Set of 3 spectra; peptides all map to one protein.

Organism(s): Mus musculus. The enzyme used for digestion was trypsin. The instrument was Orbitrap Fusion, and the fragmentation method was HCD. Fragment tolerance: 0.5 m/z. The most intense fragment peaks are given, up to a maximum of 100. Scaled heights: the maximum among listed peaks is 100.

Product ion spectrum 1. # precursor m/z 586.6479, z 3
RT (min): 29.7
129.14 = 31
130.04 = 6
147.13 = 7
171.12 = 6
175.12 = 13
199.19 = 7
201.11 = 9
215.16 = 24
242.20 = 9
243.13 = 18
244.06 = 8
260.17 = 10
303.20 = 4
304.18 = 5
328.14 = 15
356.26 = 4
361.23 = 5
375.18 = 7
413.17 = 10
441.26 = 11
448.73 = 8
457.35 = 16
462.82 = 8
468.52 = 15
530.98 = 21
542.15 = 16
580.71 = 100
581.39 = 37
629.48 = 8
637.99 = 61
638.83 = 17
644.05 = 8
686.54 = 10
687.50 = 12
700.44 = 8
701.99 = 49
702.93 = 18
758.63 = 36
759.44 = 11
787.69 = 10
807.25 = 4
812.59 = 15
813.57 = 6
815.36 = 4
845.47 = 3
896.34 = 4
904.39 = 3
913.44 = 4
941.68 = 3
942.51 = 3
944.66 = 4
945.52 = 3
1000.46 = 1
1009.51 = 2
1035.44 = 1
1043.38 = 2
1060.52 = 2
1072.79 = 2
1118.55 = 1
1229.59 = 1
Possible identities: {"ELLKDVFPQNEGGRR": 0.99}
Fragment ions: 175.12: y1, 215.16: a2, 243.13: b2, 328.14: a3, 356.26: b3, 457.35: y8^2, 468.52: y12^3, 530.98: y9^2, 637.99: y11^2, 701.99: y12^2, 758.63: y13^2, 845.47: b7, 896.34: y8-NH3, 913.44: y8, 942.51: b8, 1060.52: y9

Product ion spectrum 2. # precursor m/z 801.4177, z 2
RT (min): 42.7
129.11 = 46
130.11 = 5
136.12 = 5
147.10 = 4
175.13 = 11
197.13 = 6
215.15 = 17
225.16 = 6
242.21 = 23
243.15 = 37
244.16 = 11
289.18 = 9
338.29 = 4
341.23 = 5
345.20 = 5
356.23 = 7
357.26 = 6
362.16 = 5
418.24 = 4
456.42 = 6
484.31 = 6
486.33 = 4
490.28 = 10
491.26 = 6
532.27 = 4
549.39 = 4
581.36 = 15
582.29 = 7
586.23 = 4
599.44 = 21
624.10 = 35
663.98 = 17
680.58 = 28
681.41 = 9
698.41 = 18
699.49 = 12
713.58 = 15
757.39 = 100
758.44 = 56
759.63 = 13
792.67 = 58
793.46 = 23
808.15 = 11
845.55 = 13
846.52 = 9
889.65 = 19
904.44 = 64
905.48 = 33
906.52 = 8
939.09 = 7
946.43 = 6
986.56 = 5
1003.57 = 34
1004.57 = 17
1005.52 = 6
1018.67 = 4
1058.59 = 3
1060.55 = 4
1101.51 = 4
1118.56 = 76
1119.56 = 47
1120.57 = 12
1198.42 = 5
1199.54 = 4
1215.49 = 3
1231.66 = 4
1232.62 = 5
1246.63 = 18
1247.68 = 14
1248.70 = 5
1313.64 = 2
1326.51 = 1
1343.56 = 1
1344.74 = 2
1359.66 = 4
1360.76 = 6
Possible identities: {"ELLKDVFPQNEGGR": 0.99}
Fragment ions: 175.13: y1, 215.15: a2 or y2-NH3, 225.16: b2-H2O, 243.15: b2, 289.18: y3, 338.29: b3-H2O, 356.23: b3, 418.24: y4, 456.42: a4, 484.31: b4, 532.27: y5, 581.36: b5-H2O, 599.44: b5, 624.10: y11^2, 680.58: y12^2, 698.41: b6, 757.39: y7, 758.44: y7 13C, 792.67: p-H2O^2, 845.55: b7, 846.52: b7 13C, 904.44: y8, 905.48: y8 13C, 986.56: y9-NH3, 1003.57: y9, 1004.57: y9 13C, 1101.51: y10-NH3, 1118.56: y10, 1119.56: y10 13C, 1246.63: y11, 1247.68: y11 13C, 1313.64: b11, 1359.66: y12

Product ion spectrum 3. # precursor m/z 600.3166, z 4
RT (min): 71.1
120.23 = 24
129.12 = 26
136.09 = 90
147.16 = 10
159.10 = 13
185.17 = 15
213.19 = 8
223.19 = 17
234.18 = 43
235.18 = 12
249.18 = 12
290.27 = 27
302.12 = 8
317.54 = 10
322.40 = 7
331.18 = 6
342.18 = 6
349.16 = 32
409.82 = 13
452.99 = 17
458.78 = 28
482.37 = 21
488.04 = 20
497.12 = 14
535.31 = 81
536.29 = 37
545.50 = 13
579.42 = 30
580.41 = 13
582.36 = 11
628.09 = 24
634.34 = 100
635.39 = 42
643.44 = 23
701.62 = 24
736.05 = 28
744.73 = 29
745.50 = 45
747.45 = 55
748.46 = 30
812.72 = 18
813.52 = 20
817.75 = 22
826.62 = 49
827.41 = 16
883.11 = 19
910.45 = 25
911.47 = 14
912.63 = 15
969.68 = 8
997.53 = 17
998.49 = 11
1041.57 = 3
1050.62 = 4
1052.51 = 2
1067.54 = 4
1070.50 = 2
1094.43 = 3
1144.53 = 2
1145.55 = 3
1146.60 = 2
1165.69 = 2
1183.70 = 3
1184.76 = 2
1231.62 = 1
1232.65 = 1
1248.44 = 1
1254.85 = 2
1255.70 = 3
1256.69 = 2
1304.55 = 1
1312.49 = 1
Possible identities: {"KETFHGLKELAFSYLVWDSK": 0.99}
Fragment ions: 120.23: immonium F, 129.12: y1-H2O, 136.09: immonium Y, 147.16: y1, 159.10: immonium W, 234.18: y2, 322.40: b5^2, 342.18: b3-NH3, 349.16: y3, 497.12: b13^3, 535.31: y4, 536.29: y4 13C, 628.09: b11^2, 634.34: y5, 635.39: y5 13C, 643.44: b5, 701.62: b12^2, 736.05: b13-H2O^2, 747.45: y6, 748.46: y6 13C, 813.52: b7, 826.62: b14^2, 883.11: b15^2, 910.45: y7, 911.47: y7 13C, 997.53: y8, 998.49: y8 13C, 1052.51: b9-H2O, 1070.50: b9, 1144.53: y9, 1165.69: b10-H2O, 1183.70: b10, 1184.76: b10 13C, 1254.85: b11

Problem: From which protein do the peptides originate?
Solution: LINE-1 type transposase domain-containing protein 1 (L1td1, Q587J6).

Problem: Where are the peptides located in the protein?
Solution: ELLKDVFPQNEGGR (271-284), ELLKDVFPQNEGGRR (271-285), KETFHGLKELAFSYLVWDSK (424-443).

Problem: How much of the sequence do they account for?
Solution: The coverage comes to 35 of 782 residues, or 4%.